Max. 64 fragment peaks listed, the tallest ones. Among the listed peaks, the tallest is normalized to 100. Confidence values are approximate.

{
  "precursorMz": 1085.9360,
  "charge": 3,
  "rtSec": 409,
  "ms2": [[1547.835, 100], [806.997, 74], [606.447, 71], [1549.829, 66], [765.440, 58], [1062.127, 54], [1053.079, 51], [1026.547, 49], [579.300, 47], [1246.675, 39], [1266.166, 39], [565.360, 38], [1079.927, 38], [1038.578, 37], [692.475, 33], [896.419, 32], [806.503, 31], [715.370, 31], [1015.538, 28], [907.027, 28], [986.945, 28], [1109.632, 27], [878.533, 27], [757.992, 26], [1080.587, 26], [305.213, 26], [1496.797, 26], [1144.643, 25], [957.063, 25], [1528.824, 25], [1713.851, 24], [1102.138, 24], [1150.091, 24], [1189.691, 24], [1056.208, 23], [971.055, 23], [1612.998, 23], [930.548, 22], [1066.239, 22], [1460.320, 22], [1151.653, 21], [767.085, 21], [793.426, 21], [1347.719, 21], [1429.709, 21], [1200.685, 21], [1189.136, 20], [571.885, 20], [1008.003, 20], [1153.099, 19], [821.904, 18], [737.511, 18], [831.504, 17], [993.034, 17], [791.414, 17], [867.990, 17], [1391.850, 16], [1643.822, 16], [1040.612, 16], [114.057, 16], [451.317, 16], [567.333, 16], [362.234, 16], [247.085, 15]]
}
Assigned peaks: [(451.317, "y1"), (565.360, "y2"), (765.440, "y4"), (878.533, "y5"), (1151.653, "y7"), (1643.822, "y11"), (1153.099, "y14++"), (737.511, "b1"), (1612.998, "b6"), (806.997, "b6++"), (907.027, "b8++"), (1053.079, "b10++"), (1109.632, "b11++"), (1496.797, "y10-H2O"), (1079.927, "precursor-H2O+++"), (791.414, "int. K(tmtpro)NDE"), (305.213, "tag ion")]
Interpretation: (tmtpro)-K(tmtpro)VDK(tmtpro)NDEAEYIC(cam)IAENK(tmtpro) (99%)
Elemental formula: C118[13C]28H239N27[15N]8O44S
Theoretical neutral mass: 3254.7963 Da
Precursor mass error: -3.1 ppm
Intensity explained: 28%
Taxon: Homo sapiens
Order taken from the database: V2-D3, K4-D6, E7-A8, E9-Y10, A14-E15

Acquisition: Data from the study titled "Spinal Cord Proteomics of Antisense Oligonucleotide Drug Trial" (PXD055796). Biological source: Homo sapiens. Conditions of this sample: run type: fraction series; material: spinal cord tissue; extract: high-pH reversed-phase peptide fraction; fraction: 86. Proteolytic enzyme: trypsin. Acquisition details: instrument Orbitrap Astral, fragmentation HCD.